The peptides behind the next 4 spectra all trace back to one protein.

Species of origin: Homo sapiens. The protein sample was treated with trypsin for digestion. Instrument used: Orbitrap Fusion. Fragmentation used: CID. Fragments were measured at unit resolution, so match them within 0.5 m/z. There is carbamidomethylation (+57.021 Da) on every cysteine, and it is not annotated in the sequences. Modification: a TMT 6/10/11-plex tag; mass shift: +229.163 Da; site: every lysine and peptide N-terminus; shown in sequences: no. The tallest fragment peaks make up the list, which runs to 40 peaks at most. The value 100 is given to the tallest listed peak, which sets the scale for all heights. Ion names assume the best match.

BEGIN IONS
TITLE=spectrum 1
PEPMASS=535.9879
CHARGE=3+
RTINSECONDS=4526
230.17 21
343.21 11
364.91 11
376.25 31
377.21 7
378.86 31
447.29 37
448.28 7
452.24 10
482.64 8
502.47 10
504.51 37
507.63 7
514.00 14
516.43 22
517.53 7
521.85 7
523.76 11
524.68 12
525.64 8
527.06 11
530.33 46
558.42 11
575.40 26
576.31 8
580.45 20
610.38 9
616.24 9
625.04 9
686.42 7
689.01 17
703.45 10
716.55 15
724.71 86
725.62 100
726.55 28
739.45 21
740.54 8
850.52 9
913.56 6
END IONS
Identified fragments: 376.25: y1 +K, 447.29: y2 +A, 575.40: y3 +Q, 703.45: y4 +Q, 850.52: y5 +F, 343.21: b1 +L, 378.86: b4^2 +RQE, 452.24: b5^2 +F, 516.43: b6^2 +Q, 580.45: b7^2 +Q, 616.24: b8^2 +A, 558.42: y3-NH3, 686.42: y4-NH3, 610.38: b3-NH3, 739.45: b4-NH3, 530.33: precursor-H2O^3, 377.21: y1 isotope, 448.28: y2 isotope, 576.31: y3 isotope, 740.54: b4-NH3 isotope
Putative IDs:
  LRQEFQQAK: confident

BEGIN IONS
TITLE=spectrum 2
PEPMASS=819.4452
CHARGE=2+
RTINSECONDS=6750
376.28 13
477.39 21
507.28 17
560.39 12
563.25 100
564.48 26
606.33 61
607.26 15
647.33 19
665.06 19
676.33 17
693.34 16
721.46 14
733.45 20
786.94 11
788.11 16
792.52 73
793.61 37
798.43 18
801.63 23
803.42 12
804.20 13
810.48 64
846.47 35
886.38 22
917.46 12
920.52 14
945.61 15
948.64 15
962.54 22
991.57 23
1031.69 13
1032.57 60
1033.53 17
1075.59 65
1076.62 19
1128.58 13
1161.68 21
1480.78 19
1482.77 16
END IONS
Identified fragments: 376.28: y1 +K, 477.39: y2 +T, 606.33: y3 +E, 721.46: y4 +D, 792.52: y5 +A, 962.54: y7 +GI, 1075.59: y8 +L, 563.25: b3 +SMD, 676.33: b4 +L, 733.45: b5 +G, 846.47: b6 +I, 917.46: b7 +A, 1032.57: b8 +D, 1161.68: b9 +E, 945.61: y7-NH3, 810.48: precursor-H2O^2, 607.26: y3 isotope, 793.61: y5 isotope, 1033.53: b8 isotope, 1076.62: y8 isotope
Putative IDs:
  SMDLGIADETK: confident

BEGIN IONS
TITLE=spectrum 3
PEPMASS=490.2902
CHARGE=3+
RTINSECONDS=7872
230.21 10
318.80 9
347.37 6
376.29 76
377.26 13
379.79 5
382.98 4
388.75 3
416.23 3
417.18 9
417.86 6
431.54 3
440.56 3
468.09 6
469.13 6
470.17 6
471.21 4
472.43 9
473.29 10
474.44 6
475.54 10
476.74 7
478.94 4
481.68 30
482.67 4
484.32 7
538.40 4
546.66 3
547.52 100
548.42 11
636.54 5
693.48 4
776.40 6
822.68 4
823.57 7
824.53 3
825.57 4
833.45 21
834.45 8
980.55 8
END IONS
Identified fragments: 376.29: y1 +K, 636.54: y3 +FL, 318.80: y3^2, 693.48: y4 +G, 347.37: y4^2, 382.98: y5^2 +A, 416.23: b1 +W, 776.40: b5, 388.75: b5^2, 833.45: b6 +G, 417.18: b6^2, 980.55: b7 +F, 547.52: b8^2 +L, 472.43: y2-NH3, 379.79: b5-H2O^2, 481.68: b7-H2O^2, 538.40: b8-H2O^2, 377.26: y1 isotope, 834.45: b6 isotope
Putative IDs:
  WSTTAGFLK: confident

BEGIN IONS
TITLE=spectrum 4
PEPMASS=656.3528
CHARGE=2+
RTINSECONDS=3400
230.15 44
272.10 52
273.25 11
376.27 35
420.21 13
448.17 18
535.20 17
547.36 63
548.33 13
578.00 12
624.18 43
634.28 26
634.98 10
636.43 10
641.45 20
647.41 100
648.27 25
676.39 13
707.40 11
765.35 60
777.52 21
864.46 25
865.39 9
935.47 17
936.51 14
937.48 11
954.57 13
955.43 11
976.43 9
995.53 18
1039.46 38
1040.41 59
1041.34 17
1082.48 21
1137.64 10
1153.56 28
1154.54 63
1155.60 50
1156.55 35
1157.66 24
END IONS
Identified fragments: 376.27: y1 +K, 547.36: y3 +GN, 676.39: y4 +E, 777.52: y5 +T, 864.46: y6 +S, 995.53: y7 +M, 448.17: b2 +SM, 535.20: b3 +S, 636.43: b4 +T, 765.35: b5 +E, 420.21: a2, 647.41: precursor-H2O^2, 548.33: y3 isotope, 865.39: y6 isotope
Putative IDs:
  SMSTEGNK: confident

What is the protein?
Partitioning defective 3 homolog (PARD3, Q8TEW0).

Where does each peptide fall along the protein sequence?
WSTTAGFLK (173-181), SMSTEGNK (665-672), SMDLGIADETK (852-862), LRQEFQQAK (1157-1165).

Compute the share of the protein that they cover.
In residues: 37 of 1356, or 3%.